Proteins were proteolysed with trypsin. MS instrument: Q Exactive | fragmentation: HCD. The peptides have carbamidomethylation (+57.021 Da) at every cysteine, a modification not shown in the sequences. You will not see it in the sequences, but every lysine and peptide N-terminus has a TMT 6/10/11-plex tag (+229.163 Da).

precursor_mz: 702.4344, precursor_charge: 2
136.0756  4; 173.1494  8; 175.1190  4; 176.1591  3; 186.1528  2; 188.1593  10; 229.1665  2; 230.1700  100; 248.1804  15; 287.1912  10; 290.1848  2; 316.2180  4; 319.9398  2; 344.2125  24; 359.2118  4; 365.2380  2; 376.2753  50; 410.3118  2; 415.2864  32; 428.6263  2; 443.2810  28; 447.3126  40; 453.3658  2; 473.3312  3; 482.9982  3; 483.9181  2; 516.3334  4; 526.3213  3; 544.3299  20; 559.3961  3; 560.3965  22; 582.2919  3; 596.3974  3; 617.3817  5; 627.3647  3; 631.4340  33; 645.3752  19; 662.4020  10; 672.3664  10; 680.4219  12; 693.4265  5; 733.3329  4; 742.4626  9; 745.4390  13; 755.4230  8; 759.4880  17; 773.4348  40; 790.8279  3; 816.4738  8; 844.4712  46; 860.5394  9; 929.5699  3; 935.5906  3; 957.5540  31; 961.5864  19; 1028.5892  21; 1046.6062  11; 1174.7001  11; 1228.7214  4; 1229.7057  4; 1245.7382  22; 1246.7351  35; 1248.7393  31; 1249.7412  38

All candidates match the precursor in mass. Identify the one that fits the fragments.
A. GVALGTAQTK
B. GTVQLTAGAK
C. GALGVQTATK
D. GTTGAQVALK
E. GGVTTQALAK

Chosen: E (GGVTTQALAK). The number of matched b and y ions is 3 for A, 5 for B, 3 for C, 5 for D and 16 for E.

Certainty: 0.99
Matched peaks:
376.2753	y1
447.3126	y2
560.3965	y3
631.4340	y4
759.4880	y5
860.5394	y6
961.5864	y7
287.1912	b1
344.2125	b2
443.2810	b3
544.3299	b4
645.3752	b5
773.4348	b6
844.4712	b7
957.5540	b8
1028.5892	b9
742.4626	y5-NH3
526.3213	b4-H2O
627.3647	b5-H2O
755.4230	b6-H2O
316.2180	a2
415.2864	a3
516.3334	a4
617.3817	a5
745.4390	a6
816.4738	a7
693.4265	prec-H2O^2
230.1700	intact tag